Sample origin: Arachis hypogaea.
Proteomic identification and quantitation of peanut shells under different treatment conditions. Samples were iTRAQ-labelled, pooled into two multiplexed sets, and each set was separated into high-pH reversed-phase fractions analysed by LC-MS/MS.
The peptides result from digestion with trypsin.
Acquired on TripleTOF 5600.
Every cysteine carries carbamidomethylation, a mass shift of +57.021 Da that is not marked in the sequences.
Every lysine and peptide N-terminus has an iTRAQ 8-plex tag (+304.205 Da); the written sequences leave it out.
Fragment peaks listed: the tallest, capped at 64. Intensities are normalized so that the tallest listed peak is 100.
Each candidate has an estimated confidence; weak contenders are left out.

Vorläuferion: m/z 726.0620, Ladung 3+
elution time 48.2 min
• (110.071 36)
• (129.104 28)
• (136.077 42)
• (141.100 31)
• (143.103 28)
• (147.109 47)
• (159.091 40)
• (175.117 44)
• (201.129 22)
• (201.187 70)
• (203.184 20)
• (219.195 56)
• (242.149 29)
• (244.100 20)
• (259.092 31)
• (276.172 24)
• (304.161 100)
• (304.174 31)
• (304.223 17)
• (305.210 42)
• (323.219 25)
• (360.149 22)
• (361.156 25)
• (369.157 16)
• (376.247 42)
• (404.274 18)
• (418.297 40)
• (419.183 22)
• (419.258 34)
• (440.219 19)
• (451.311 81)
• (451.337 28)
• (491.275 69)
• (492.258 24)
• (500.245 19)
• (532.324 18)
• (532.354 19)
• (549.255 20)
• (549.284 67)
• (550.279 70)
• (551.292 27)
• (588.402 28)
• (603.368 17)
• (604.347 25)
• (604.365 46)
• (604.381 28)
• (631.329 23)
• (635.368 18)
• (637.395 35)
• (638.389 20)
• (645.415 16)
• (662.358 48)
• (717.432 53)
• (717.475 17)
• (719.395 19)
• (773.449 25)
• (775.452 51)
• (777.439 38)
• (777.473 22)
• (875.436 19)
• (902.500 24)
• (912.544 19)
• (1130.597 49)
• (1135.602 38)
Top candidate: ADILISEPMGTLLVN[Deamidated]ER (99%)
Modified residues: deamidation on N15
Molecular formula: C88[13C]7H162N23[15N]O31S
Calculated mass: 2175.1764 Da
Matched intensity: 25%
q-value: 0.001
Order not shown by the fragments: I5-E7, P8-M9, G10-L12, L13-V14
Interpreted peaks: y1 175.117; y2 304.161; whole tag 305.210; b1 376.247; y3 419.183; b2 491.275; y4-H2O 500.245; b3 604.365; y5 631.329; b4 717.432; y8 902.500; y10 1130.597